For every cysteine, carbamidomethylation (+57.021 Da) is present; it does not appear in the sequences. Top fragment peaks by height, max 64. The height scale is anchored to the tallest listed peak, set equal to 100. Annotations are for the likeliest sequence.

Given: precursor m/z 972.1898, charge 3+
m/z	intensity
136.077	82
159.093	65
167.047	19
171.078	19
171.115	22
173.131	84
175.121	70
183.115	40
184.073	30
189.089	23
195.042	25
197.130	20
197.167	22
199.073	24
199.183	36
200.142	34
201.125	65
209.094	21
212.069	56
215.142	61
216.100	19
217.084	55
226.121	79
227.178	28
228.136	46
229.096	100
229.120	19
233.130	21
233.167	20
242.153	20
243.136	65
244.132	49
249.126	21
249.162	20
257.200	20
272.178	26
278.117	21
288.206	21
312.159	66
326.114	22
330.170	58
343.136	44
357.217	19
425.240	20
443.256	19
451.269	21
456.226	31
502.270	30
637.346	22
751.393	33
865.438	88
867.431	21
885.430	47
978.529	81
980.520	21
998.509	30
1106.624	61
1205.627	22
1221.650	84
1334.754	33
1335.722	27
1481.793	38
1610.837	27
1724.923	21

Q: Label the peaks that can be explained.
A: y1 +R (175.121), y2 +I (288.206), y3 +Y (451.269), y4 +W (637.346), y5 +N (751.393), y6 +N (865.438), y7 +L (978.529), y8 +K (1106.624), y9 +D (1221.650), y10 +I (1334.754), y11 +F (1481.793), y12 +E (1610.837), int. SIE-H2O (312.159), int. SIE (330.170), int. IDK (357.217), int. IESL (443.256), Y immonium (136.077), W immonium (159.093)

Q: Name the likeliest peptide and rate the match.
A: [Acetyl]-YNLTKSIESLLEFIDKLNNWYIR
How sure: 0.99
Other contenders: none in contention

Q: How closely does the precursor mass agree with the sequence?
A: The mass error is +6.8 ppm, as the calculated m/z is 972.1832.

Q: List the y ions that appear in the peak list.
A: y1, y2, y3, y4, y5, y6, y7, y8, y9, y10, y11 and y12.

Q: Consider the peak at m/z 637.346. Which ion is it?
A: The peak at m/z 637.346 is assigned to y4, which represents the last 4 residues (WYIR), charge 1+.